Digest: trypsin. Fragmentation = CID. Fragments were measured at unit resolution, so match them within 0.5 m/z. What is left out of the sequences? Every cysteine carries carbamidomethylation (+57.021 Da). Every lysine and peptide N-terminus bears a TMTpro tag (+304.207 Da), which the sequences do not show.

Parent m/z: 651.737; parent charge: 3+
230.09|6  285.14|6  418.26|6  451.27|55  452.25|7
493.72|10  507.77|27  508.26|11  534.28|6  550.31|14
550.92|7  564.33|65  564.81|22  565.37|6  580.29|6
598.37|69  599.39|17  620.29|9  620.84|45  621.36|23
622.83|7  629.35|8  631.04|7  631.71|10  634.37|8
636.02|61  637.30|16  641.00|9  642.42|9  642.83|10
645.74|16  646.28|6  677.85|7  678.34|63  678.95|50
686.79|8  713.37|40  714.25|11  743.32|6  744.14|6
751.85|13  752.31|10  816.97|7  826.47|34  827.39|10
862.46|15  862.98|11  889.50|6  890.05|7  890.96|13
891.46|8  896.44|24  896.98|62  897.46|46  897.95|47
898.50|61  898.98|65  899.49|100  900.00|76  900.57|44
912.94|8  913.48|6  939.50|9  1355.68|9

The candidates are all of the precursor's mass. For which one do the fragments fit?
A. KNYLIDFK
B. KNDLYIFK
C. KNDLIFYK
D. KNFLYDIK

Selected: A, KNYLIDFK. The matched b and y ions number 11 for A, 5 for B, 2 for C and 4 for D.

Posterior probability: 99%
Fragment annotation:
451.27: y1
452.25: y1 isotope
507.77: b3++
564.33: b4++
580.29: y2-H2O
598.37: y2
599.39: y2 isotope
620.84: b5++
645.74: parent-H2O+++
678.34: b6++
713.37: y3
714.25: y3 isotope
751.85: b7++
826.47: y4
827.39: y4 isotope
939.50: y5
1355.68: b6